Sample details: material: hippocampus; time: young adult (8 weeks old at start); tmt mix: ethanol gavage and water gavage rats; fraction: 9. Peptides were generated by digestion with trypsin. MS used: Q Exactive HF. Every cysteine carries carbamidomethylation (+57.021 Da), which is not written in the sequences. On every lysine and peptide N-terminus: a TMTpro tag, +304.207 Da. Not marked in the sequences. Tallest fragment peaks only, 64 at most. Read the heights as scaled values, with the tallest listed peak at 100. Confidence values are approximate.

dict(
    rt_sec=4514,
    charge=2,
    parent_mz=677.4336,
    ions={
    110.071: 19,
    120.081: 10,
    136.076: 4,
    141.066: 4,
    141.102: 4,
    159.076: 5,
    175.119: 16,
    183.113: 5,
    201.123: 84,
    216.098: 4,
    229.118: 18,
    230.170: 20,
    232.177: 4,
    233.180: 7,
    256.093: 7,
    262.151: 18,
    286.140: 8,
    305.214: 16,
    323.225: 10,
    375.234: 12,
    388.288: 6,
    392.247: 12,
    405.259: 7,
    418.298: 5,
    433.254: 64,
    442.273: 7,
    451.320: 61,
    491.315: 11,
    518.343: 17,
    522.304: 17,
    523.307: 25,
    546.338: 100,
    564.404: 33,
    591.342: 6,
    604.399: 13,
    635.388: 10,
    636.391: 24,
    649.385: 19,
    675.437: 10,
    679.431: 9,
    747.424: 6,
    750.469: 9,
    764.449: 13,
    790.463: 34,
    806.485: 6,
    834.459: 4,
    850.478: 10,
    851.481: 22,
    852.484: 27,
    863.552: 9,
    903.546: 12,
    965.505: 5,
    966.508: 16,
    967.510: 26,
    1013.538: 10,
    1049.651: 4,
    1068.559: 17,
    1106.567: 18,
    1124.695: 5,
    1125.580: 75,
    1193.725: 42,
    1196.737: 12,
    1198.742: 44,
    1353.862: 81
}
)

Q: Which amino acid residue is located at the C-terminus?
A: Lysine [K].

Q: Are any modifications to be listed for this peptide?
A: No reportable modification.

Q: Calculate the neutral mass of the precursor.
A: M = (m/z − 1.00728) × 2 = 1352.853 Da.

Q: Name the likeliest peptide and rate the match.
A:
1. SVLADIK, confident, 99%

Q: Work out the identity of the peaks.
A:
305.214 cleaved tag
392.247 b1
451.320 y1
491.315 b2
564.404 y2
604.399 b3
675.437 b4
679.431 y3
750.469 y4
790.463 b5
863.552 y5
903.546 b6
1353.862 parent

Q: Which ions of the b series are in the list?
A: b1, b2, b3, b4, b5 and b6.

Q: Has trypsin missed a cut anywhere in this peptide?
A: No site was missed.